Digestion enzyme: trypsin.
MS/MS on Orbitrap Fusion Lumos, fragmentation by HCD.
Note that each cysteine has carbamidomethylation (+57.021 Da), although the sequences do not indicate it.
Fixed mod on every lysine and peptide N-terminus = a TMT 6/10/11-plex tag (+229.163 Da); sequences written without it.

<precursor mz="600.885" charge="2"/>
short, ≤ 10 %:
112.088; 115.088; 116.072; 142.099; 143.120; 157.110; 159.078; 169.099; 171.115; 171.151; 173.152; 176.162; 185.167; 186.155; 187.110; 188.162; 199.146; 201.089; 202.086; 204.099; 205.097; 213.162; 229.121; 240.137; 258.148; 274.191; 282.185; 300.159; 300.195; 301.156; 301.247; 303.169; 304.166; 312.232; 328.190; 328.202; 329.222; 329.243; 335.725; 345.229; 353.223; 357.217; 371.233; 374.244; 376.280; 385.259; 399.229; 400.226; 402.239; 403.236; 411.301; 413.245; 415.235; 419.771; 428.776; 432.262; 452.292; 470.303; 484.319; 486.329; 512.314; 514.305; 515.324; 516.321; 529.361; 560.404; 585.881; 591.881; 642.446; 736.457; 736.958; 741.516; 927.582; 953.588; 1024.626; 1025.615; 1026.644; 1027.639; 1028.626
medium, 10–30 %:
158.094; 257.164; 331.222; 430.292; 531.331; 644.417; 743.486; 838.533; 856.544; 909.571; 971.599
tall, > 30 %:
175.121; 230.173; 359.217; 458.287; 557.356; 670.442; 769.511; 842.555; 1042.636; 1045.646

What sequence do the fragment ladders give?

Neutral precursor mass: 1199.755 Da, from m/z 600.885 at charge 2+.

Starting from water plus a proton (19.018), the y series reads from the C-terminus:
y1 175.121: +156.103 = R
y2 274.191: +99.070 = V
y3 345.229: +71.038 = A
y4 432.262: +87.033 = S
y5 531.331: +99.069 = V
y6 644.417: +113.086 = L/I
y7 743.486: +99.069 = V
y8 842.555: +99.069 = V
From the final y ion to the whole peptide (MH+): 358.21 = E with the terminal +229.16

b ladder, read from the N-terminal end, beginning with a proton (1.007):
b1 359.217: +358.210 = E with the terminal +229.16
b2 458.287: +99.070 = V
b3 557.356: +99.069 = V
b4 670.442: +113.086 = L/I
b5 769.511: +99.069 = V
b6 856.544: +87.033 = S
b7 927.582: +71.038 = A
b8 1026.644: +99.062 = V
MH+ minus water minus the last b ion: 156.11 = R

The peptide in the match is EVVIVSAVR, at 1199.744 Da by calculation. The steps do not tell L from I, so the letters chosen there are not shown by the ladders.

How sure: 0.99
Ions assigned: 112.088 is R-NH3 immonium; 143.120 is internal AV-CO; 157.110 is y(1)-H2O; 158.094 is y(1)-NH3; 159.078 is internal SA; 169.099 is internal VS-H2O; 171.115 is internal AV; 171.151 is internal VV-CO; 175.121 is y(1); 185.167 is internal VI-CO; 187.110 is internal VS; 199.146 is internal VV; 213.162 is internal VI; 230.173 is whole tag; 240.137 is internal VSA-H2O; 257.164 is y(2)-NH3; 258.148 is internal VSA; 274.191 is y(2); 282.185 is internal IVS-H2O; 300.195 is internal IVS; 312.232 is internal VVI; 328.202 is y(3)-NH3; 331.222 is a(1); 345.229 is y(3); 357.217 is internal VSAV; 359.217 is b(1); 371.233 is internal IVSA; 411.301 is internal VVIV; 415.235 is y(4)-NH3; 430.292 is a(2); 432.262 is y(4); 458.287 is b(2); 514.305 is y(5)-NH3; 529.361 is a(3); 531.331 is y(5); 557.356 is b(3); 591.881 is prec-H2O(2+); 642.446 is a(4); 644.417 is y(6); 670.442 is b(4); 741.516 is a(5); 743.486 is y(7); 769.511 is b(5); 838.533 is b(6)-H2O; 842.555 is y(8); 856.544 is b(6); 909.571 is b(7)-H2O; 927.582 is b(7); 1026.644 is b(8)